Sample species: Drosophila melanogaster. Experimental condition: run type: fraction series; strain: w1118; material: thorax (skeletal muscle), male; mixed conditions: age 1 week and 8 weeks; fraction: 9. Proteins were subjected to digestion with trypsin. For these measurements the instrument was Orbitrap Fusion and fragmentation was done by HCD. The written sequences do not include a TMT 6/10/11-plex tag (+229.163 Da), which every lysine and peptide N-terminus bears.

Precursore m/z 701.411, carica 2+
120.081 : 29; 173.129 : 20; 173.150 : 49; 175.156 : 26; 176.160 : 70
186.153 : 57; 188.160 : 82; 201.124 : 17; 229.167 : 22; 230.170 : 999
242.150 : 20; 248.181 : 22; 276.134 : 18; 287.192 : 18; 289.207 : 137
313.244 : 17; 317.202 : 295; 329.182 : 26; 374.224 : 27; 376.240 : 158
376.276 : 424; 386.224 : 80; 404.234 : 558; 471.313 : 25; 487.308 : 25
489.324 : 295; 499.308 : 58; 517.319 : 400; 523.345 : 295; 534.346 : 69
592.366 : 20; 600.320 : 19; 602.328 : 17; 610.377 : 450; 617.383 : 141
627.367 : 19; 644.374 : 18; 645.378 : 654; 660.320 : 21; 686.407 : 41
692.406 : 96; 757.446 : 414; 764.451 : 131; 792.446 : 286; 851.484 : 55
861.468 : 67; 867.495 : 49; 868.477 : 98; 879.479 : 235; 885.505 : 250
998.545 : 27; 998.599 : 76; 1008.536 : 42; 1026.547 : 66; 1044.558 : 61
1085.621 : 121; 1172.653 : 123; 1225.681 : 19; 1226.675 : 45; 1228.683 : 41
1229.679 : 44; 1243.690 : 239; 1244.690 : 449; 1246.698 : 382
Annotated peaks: 376.276 = y1 +K, 523.345 = y2 +F, 610.377 = y3 +S, 757.446 = y4 +F, 885.505 = y5 +Q, 1085.621 = y7 +SI, 317.202 = b1 +S, 404.234 = b2 +S, 517.319 = b3 +I, 645.378 = b4 +Q, 792.446 = b5 +F, 879.479 = b6 +S, 1026.547 = b7 +F, 592.366 = y3-H2O, 867.495 = y5-H2O, 868.477 = y5-NH3, 386.224 = b2-H2O, 499.308 = b3-H2O, 627.367 = b4-H2O, 861.468 = b6-H2O, 1008.536 = b7-H2O, 289.207 = a1, 376.240 = a2, 489.324 = a3, 617.383 = a4, 764.451 = a5, 851.484 = a6, 692.406 = precursor-H2O++, 173.129 = SI-CO internal, 201.124 = SI internal, 242.150 = IQ internal, 276.134 = QF internal, 329.182 = SIQ internal, 120.081 = imm F, 230.170 = cleaved tag
Likeliest peptide: SSIQFSFK (confidence 99%)
Modifications: only the fixed ones
Calculated monoisotopic mass: 1400.8069 Da
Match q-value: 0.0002
Observed mass: 1400.807 Da